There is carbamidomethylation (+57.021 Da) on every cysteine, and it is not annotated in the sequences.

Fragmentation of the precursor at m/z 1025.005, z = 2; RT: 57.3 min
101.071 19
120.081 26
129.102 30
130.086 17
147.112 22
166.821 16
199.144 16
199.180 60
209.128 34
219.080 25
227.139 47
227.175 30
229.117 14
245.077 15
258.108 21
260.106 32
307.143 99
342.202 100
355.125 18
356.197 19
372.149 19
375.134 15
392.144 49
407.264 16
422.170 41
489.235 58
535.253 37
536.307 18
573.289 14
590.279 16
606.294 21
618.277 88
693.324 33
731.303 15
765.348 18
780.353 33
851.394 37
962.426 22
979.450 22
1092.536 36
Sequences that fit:
1. ILDMQENIIQASSALDCK: very strong
PTMs: only the fixed ones | Theoretical neutral mass: 2047.9918 Da | Intensity explained: 60% | Bonds covered: 12 of 17 | From protein: Dedicator of cytokinesis protein 8 (DOCK8, Q8NF50) | Measured neutral mass: 2047.995 Da | Residues the ladder does not order: M4-I8
Peak identities: 101.071 is Q immonium | 129.102 is y1-H2O+ | 130.086 is y1-NH3+ | 147.112 is y1+ | 199.180 is a2+ | 227.175 is b2+ | 229.117 is internal-LD | 258.108 is internal-QE | 260.106 is internal-MQ | 307.143 is y2+ | 342.202 is b3+ | 372.149 is internal-QEN | 375.134 is internal-DMQ | 422.170 is y3+ | 535.253 is y4+ | 606.294 is y5+ | 693.324 is y6+ | 780.353 is y7+ | 851.394 is y8+ | 962.426 is y9-NH3+ | 979.450 is y9+ | 1092.536 is y10+

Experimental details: Material from Homo sapiens was analysed. Sample conditions: clinical group: histologically normal; time: adult; material: monocytes; extract: basic reversed-phase peptide fractionation; method: basic reversed-phase fractionation, LTQ Orbitrap Velos; fraction: 18. Fragmentation was done with HCD.